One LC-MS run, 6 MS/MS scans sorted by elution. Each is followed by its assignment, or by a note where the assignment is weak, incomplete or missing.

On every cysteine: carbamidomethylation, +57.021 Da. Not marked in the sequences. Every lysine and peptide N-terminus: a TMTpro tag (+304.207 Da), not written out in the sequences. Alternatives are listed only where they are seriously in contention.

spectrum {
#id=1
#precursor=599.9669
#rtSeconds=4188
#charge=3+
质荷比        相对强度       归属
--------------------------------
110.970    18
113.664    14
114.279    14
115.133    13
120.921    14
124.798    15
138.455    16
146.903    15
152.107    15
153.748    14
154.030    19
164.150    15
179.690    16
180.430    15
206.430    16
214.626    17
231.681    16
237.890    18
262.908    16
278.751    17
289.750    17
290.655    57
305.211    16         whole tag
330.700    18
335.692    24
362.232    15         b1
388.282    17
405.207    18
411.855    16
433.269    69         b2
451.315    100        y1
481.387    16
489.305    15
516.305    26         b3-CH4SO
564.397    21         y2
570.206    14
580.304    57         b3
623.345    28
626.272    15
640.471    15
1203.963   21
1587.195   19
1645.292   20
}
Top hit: GAM(ox)ATGS(ph)GSNLK, 35%; GAM(ox)ATGSGS(ph)NLK, 35%; GAM(ox)AT(ph)GSGSNLK, 15%
Positional isomers that this scan does not fully resolve.

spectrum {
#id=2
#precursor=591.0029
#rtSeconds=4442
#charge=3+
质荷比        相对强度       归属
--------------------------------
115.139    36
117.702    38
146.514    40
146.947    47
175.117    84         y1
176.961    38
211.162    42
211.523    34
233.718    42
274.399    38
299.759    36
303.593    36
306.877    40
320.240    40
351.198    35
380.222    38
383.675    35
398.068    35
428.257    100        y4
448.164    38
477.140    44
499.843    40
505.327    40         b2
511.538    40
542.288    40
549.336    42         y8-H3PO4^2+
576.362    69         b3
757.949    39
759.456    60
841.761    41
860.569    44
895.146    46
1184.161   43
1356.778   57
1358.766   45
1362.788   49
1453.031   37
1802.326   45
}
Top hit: SLAPAKS(ph)PVGR, 90%
Chemical formula: C63[13C]14H134N17[15N]4O23P
Intensity explained: 20%
Bond coverage: 4 of 10
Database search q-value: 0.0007

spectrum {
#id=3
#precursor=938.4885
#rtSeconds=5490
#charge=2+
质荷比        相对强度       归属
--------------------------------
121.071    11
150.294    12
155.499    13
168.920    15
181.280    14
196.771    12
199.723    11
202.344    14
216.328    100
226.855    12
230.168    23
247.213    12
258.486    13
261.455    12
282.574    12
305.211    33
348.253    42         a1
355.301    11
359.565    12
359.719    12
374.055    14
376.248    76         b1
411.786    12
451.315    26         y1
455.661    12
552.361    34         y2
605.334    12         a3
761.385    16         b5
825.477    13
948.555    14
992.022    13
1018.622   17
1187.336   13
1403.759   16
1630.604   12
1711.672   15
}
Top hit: APCGAPS(ph)VTVTK, 60%; APCGAPSVT(ph)VTK, 30%
Positional isomers that this scan does not fully resolve.

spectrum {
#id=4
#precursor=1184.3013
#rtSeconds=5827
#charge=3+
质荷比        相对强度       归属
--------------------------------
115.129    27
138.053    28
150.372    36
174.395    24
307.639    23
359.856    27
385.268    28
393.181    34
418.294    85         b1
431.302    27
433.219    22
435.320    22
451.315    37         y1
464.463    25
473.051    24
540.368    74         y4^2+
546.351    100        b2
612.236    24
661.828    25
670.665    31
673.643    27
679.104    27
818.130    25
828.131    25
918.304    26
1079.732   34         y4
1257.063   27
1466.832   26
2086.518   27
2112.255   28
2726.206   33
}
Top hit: LQPGGSLNANTSNTIASTSATT(ph)PVKK, 25%; LQPGGS(ph)LNANTSNTIASTSATTPVKK, 10%
Positional isomers that this scan does not fully resolve.

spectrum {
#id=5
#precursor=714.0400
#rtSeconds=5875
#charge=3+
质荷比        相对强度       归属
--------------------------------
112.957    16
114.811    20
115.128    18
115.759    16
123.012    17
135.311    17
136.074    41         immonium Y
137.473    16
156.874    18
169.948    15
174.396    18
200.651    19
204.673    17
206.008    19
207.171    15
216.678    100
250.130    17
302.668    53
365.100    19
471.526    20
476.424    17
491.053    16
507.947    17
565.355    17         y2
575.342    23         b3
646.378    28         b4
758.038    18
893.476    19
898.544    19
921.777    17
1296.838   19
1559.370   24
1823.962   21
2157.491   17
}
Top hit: GNVAY(ph)ATSTGGIVNK, 45%; GNVAYAT(ph)STGGIVNK, 5%; GNVAYATS(ph)TGGIVNK, 5%
Positional isomers that this scan does not fully resolve.

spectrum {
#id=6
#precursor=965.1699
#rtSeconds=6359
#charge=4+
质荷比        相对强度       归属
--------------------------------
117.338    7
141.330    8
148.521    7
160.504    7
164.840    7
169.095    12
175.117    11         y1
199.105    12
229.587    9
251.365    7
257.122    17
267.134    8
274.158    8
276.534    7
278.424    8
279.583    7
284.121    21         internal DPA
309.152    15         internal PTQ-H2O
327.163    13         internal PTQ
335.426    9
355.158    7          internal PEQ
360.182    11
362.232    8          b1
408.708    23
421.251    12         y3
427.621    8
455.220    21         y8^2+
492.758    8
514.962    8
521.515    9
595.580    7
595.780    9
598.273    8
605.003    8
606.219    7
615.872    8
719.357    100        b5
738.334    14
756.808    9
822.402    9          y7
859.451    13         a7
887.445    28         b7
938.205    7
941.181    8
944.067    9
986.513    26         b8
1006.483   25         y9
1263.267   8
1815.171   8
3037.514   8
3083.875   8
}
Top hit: GGQGDPAVPTQQPADPST(ph)PEQQNS(ph)PSGSEQFVR, 40%; GGQGDPAVPTQQPADPS(ph)TPEQQNS(ph)PSGSEQFVR, 15%; GGQGDPAVPT(ph)QQPADPSTPEQQNS(ph)PSGSEQFVR, 15%; GGQGDPAVPT(ph)QQPADPST(ph)PEQQNSPSGSEQFVR, 5%
Positional isomers that this scan does not fully resolve.

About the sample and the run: The sample was sourced from Homo sapiens. The digestion used trypsin. The instrument was Q Exactive, and the fragmentation method was HCD.